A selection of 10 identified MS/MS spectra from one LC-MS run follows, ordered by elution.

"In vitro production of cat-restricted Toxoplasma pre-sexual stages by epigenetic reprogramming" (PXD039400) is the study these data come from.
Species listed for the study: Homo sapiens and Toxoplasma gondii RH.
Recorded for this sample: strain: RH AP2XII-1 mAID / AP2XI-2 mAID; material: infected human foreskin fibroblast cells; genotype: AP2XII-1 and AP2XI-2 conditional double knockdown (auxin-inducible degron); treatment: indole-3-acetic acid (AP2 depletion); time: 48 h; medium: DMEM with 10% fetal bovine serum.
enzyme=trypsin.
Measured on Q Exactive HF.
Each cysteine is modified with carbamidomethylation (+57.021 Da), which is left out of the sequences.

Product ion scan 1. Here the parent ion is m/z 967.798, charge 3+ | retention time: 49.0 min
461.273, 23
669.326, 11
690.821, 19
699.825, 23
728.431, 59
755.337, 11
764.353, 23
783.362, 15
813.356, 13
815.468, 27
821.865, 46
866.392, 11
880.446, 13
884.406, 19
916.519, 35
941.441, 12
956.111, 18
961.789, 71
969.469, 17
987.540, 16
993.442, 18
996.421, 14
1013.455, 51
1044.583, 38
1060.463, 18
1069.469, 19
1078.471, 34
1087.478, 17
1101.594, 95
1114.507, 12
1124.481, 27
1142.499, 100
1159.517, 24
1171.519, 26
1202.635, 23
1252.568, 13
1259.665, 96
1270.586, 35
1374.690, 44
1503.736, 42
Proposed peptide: KPEENANTEEKQEDGTGGATSPAVSNLK - confident
Monoisotopic mass: 2900.3636 Da
From protein: Nuclear factor NF4 (BN1205_043690, B9Q033)
Peaks accounted for:
461.273: y4
728.431: y7
815.468: y8
916.519: y9
987.540: y10
1044.583: y11
1101.594: y12
1202.635: y13
1259.665: y14
1374.690: y15
1503.736: y16
880.446: y18^2+
669.326: b6
783.362: b7
884.406: b8
1013.455: b9
1142.499: b10
1270.586: b11
699.825: b12^2+
764.353: b13^2+
821.865: b14^2+
993.442: b19^2+
1087.478: b21^2+
1171.519: b23^2+
866.392: b8-H2O
996.421: b9-NH3
1124.481: b10-H2O
1252.568: b11-H2O
690.821: b12-H2O^2+
755.337: b13-H2O^2+
813.356: b14-NH3^2+
1078.471: b21-H2O^2+
1114.507: a10
961.789: prec-H2O^3+

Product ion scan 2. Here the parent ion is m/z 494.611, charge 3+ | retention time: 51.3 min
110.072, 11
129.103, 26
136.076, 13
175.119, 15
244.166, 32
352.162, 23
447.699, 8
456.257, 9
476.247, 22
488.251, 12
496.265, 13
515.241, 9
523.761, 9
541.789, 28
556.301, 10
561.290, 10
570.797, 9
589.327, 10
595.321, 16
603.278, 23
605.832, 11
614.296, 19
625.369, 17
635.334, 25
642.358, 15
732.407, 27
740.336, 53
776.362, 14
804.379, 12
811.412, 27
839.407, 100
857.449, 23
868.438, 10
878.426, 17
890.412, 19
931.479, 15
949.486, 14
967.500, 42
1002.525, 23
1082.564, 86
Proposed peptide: ASIKPQYVDHVPK - confident
Monoisotopic mass: 1480.8038 Da
From protein: ABC transporter, putative (BN1205_037500, B9Q0D3)
Peaks accounted for:
244.166: y2
595.321: y5
857.449: y7
1082.564: y9
541.789: y9^2+
605.832: y10^2+
625.369: b6
1002.525: b9
129.103: y1-H2O
967.500: y8-H2O
561.290: b10-H2O^2+
352.162: VDH internal
488.251: PQYV internal
603.278: PQYVD internal
740.336: PQYVDH internal
110.072: imm H
136.076: imm Y

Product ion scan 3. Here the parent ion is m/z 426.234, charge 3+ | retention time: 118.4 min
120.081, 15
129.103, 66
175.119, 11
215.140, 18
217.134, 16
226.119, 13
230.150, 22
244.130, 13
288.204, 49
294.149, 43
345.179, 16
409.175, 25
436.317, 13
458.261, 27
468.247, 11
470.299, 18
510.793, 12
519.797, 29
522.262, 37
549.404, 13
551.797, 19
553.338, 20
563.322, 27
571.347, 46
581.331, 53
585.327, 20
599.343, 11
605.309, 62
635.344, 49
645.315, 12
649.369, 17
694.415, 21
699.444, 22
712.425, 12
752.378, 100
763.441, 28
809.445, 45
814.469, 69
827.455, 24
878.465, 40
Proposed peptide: GVELDKLLDM[Oxidation]K - confident
Monoisotopic mass: 1275.6744 Da
From protein: 40S ribosomal protein S15, putative (BN1205_034990, B9PSN8)
Peaks accounted for:
294.149: y2
409.175: y3
522.262: y4
635.344: y5
763.441: y6
878.465: y7
230.150: y2-CH4SO
345.179: y3-CH4SO
458.261: y4-CH4SO
571.347: y5-CH4SO
699.444: y6-CH4SO
814.469: y7-CH4SO
551.797: y9-H2O^2+
129.103: a2
470.299: LDKL internal

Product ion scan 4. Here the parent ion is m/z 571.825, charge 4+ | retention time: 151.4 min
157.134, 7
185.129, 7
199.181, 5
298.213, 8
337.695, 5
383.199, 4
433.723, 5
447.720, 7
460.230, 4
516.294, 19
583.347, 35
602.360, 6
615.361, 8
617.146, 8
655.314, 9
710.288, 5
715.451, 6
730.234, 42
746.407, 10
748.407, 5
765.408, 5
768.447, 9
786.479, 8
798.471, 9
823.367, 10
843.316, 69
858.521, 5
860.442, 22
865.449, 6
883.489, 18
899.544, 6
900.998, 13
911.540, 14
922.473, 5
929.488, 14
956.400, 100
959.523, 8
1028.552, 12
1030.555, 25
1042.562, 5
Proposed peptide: LLEQGVRPVYVFDGKPPELK - fairly confident
Monoisotopic mass: 2283.2627 Da
From protein: Flap endonuclease 1 (BN1205_000730, B6KHT0)
Peaks accounted for:
583.347: y5
768.447: y7
883.489: y8
1030.555: y9
900.998: y16^2+
199.181: a2

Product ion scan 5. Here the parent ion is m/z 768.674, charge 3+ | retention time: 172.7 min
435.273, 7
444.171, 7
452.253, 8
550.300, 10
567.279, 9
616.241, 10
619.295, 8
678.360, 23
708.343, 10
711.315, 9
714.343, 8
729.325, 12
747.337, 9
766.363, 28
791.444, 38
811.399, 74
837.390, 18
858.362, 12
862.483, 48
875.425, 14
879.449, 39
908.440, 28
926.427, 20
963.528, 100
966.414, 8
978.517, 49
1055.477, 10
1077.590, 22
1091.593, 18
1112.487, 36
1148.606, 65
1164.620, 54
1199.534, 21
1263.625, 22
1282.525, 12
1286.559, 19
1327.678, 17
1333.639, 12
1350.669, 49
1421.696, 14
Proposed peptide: ETCAATLEAASSGEDPFDAFSK - fairly confident
Monoisotopic mass: 2302.9900 Da
Peaks accounted for:
452.253: y4
567.279: y5
714.343: y6
811.399: y7
926.427: y8
1055.477: y9
1112.487: y10
1199.534: y11
1286.559: y12
747.337: b7
616.241: b6-H2O
729.325: b7-H2O
858.362: b8-H2O
Further peaks fit a co-eluting peptide: LASDGQTALQDFLR, charge 2, m/z 767.90; its peaks: y3 435.273, y4 550.300, y5 678.360, y6 791.444, y7 862.483, y8 963.528, y9 1091.593, y10 1148.606, y12 1350.669

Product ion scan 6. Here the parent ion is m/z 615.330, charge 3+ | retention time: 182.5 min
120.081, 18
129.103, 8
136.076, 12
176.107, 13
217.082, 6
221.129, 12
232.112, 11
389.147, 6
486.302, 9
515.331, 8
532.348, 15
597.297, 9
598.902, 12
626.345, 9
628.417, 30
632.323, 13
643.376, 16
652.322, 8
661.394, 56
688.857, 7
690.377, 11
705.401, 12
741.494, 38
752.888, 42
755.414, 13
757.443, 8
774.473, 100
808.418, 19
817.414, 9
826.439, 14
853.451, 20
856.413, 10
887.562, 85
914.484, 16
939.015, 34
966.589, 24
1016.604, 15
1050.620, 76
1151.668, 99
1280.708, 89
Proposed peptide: FTTDVETYIIESGLKK - fairly confident
Monoisotopic mass: 1842.9615 Da
From protein: Putative transmembrane protein (BN1205_063610, B9PWK6)
Peaks accounted for:
532.348: y5
661.394: y6
774.473: y7
887.562: y8
1050.620: y9
1151.668: y10
1280.708: y11
129.103: y1-H2O
643.376: y6-H2O
757.443: y7-NH3
221.129: a2
217.082: TD internal
120.081: imm F
136.076: imm Y

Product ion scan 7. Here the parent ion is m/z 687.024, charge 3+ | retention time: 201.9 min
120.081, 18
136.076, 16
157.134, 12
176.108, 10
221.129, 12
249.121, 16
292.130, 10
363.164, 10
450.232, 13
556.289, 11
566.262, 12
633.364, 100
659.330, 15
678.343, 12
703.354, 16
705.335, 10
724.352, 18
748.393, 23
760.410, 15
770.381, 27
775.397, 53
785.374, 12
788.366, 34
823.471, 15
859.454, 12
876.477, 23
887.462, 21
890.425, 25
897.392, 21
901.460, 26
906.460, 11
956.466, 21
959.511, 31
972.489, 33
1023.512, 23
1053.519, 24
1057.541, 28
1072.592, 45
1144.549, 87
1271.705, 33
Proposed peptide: FTYQALAQLM[Oxidation]KDPEFLK - fairly confident
Monoisotopic mass: 2058.0496 Da
From protein: Putative transmembrane protein (BN1205_043360, B9Q006)
Peaks accounted for:
633.364: y5
748.393: y6
876.477: y7
1023.512: y8
760.410: y13^2+
249.121: b2
859.454: y7-NH3
959.511: y8-CH4SO
1072.592: y9-CH4SO
705.335: b12-NH3^2+
221.129: a2
363.164: YQA internal
120.081: imm F
136.076: imm Y

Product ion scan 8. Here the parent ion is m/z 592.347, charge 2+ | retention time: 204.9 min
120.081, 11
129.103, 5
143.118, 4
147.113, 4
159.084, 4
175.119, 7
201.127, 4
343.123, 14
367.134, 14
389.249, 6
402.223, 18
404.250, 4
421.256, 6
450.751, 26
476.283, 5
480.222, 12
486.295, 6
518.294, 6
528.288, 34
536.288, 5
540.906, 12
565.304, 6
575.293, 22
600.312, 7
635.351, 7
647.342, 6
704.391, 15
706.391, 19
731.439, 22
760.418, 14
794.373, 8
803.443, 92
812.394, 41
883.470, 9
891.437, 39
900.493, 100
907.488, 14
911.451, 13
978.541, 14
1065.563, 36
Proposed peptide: GILPPAVDVFR - confident
Monoisotopic mass: 1182.6761 Da
Peaks accounted for:
175.119: y1
421.256: y3
536.288: y4
635.351: y5
706.391: y6
803.443: y7
402.223: y7^2+
900.493: y8
450.751: y8^2+
883.470: y8-NH3
143.118: a2
120.081: imm F

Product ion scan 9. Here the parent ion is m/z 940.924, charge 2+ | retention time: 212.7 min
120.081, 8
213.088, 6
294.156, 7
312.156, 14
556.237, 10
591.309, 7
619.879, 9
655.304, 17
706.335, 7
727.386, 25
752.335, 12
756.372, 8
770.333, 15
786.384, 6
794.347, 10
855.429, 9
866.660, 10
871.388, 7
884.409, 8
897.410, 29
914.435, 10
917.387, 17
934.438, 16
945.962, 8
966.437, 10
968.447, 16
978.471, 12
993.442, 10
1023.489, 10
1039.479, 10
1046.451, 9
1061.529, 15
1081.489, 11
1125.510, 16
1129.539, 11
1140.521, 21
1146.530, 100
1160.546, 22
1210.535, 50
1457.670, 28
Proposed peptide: DPFPVDPDVEDVFDM[Oxidation]K - fairly confident
Monoisotopic mass: 1879.8186 Da
From protein: Cytochrome c oxidase, putative (BN1205_039200, B6KPB2)
Peaks accounted for:
556.237: y4
655.304: y5
770.333: y6
1210.535: y10
213.088: b2
591.309: y5-CH4SO
706.335: y6-CH4SO
752.335: y6-H2O
934.438: y8-CH4SO
1146.530: y10-CH4SO
1457.670: y13-CH4SO
120.081: imm F

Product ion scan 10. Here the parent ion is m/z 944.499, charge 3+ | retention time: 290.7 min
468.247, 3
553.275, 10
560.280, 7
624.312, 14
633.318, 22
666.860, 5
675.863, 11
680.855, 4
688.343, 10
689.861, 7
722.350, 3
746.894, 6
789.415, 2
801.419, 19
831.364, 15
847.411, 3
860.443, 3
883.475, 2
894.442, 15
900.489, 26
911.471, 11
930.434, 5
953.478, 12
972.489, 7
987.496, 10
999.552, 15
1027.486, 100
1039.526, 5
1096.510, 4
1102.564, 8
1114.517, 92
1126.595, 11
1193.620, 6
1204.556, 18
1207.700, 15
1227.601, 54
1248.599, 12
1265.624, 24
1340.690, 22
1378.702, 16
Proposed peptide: QNVFIHTAPAEGLLLLSPVYDTYNR - fairly confident
Monoisotopic mass: 2830.4654 Da
From protein: Pseudouridylate synthase, related (BN1205_064960, B9Q7G7)
Peaks accounted for:
553.275: y4
831.364: y6
930.434: y7
1027.486: y8
1114.517: y9
1227.601: y10
1340.690: y11
911.471: b8
1265.624: b12
633.318: b12^2+
1378.702: b13
689.861: b13^2+
1096.510: y9-H2O
894.442: b8-NH3
1248.599: b12-NH3
624.312: b12-H2O^2+
680.855: b13-H2O^2+
883.475: a8
468.247: PAEGL internal